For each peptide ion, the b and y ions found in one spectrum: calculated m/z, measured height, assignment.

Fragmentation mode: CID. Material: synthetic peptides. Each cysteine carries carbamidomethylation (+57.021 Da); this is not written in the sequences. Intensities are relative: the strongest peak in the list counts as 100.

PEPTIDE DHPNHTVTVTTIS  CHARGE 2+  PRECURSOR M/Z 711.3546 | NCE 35
219.13 3 y(2)
253.09 3 b(2)
320.18 1 y(3)
350.15 1 b(3)
351.65 1 b(6)^2+
401.19 1 b(7)^2+
421.23 10 y(4)
464.19 1 b(4)
501.24 9 b(9)^2+
520.30 4 y(5)
551.77 9 b(10)^2+
601.25 10 b(5)
602.29 31 b(11)^2+
621.35 5 y(6)
653.84 22 y(12)^2+
658.83 73 b(12)^2+
702.30 100 b(6)
720.41 1 y(7)
801.36 12 b(7)
821.46 2 y(8)
902.41 6 b(8)
958.52 2 y(9)
1001.48 28 b(9)
1072.56 2 y(10)
1102.53 5 b(10)
1169.62 4 y(11)
1203.58 2 b(11)
1316.66 1 b(12)

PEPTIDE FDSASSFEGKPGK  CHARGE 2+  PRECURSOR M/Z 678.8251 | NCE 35
204.13 2 y(2)
263.10 9 b(2)
301.19 46 y(3)
350.13 9 b(3)
421.17 3 b(4)
425.23 2 y(8)^2+
429.28 4 y(4)
468.74 10 y(9)^2+
486.30 29 y(5)
504.26 6 y(10)^2+
508.20 4 b(5)
547.78 100 y(11)^2+
577.26 4 b(11)^2+
595.24 2 b(6)
605.29 15 y(12)^2+
605.77 15 b(12)^2+
615.35 19 y(6)
742.30 4 b(7)
762.41 24 y(7)
849.45 35 y(8)
871.35 13 b(8)
928.37 5 b(9)
936.48 45 y(9)
1007.52 11 y(10)
1056.46 28 b(10)
1094.55 10 y(11)
1153.52 2 b(11)
1209.57 1 y(12)
1210.54 2 b(12)

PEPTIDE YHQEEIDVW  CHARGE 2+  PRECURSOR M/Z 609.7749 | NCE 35
205.10 32 y(1)
301.13 1 b(2)
304.17 7 y(2)
344.14 1 b(5)^2+
419.19 8 y(3)
429.19 1 b(3)
458.20 5 b(7)^2+
507.73 25 b(8)^2+
528.24 1 y(8)^2+
532.28 4 y(4)
558.23 3 b(4)
661.32 1 y(5)
687.27 6 b(5)
790.36 1 y(6)
800.36 28 b(6)
915.38 15 b(7)
918.42 1 y(7)
1014.45 100 b(8)
1055.48 1 y(8)

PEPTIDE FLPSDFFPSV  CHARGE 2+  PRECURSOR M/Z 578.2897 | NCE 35
205.12 4 y(2)
261.16 15 b(2)
302.17 50 y(3)
358.21 1 b(3)
445.24 2 b(4)
449.24 100 y(4)
560.27 32 b(5)
596.31 8 y(5)
707.34 99 b(6)
711.33 3 y(6)
798.37 1 y(7)
854.41 62 b(7)
895.42 36 y(8)
951.46 4 b(8)
1008.50 1 y(9)
1038.49 5 b(9)

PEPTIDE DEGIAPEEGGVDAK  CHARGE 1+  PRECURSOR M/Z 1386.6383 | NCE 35
415.18 1 b(4)
432.25 1 y(4)
486.22 2 b(5)
489.27 4 y(5)
546.29 29 y(6)
583.27 2 b(6)
675.33 23 y(7)
712.31 3 b(7)
804.37 3 y(8)
841.36 6 b(8)
898.38 2 b(9)
901.43 100 y(9)
955.40 14 b(10)
972.46 30 y(10)
1054.47 11 b(11)
1085.55 3 y(11)
1142.57 21 y(12)
1169.50 18 b(12)
1240.53 2 b(13)
1271.61 13 y(13)